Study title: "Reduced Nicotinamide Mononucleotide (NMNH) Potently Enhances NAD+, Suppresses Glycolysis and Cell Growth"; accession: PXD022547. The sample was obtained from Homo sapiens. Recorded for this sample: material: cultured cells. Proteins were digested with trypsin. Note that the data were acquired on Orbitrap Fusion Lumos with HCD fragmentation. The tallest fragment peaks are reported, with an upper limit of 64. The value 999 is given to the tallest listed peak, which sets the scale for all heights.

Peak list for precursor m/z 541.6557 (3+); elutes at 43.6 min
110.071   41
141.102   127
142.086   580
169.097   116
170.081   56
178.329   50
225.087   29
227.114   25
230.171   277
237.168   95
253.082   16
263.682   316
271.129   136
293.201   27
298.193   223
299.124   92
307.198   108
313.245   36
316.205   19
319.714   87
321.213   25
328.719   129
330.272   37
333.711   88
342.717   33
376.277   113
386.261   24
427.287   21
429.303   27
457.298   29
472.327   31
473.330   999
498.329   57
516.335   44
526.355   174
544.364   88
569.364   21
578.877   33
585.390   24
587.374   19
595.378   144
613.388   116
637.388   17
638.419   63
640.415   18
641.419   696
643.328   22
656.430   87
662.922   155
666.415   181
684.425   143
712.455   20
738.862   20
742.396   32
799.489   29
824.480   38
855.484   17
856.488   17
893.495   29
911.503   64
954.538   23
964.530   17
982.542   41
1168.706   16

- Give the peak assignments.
  y1 +K[TMT6plex] at 376.277, y2 +P at 473.330, y2++ at 237.168, y3 +A at 544.364, y4 +P at 641.419, y4++ at 321.213, y5 +A at 712.455, y6 +S at 799.489, y7++ +K[TMT6plex] at 578.877, b5 at 824.480, b6 +S at 911.503, b7 +A at 982.542, y3-H2O at 526.355, b6-H2O at 893.495, b7-H2O at 964.530, int K[TMT6plex]SA at 516.335, int K[TMT6plex]SAP at 613.388, cleaved tag at 230.171

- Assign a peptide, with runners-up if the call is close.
  [Acetyl]-PEPTK[TMT6plex]SAPAPK[TMT6plex]
Chance of being right: 0.99

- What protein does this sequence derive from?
  Histone H2B type 1-D (H2BC5, P58876), residues 2 to 12.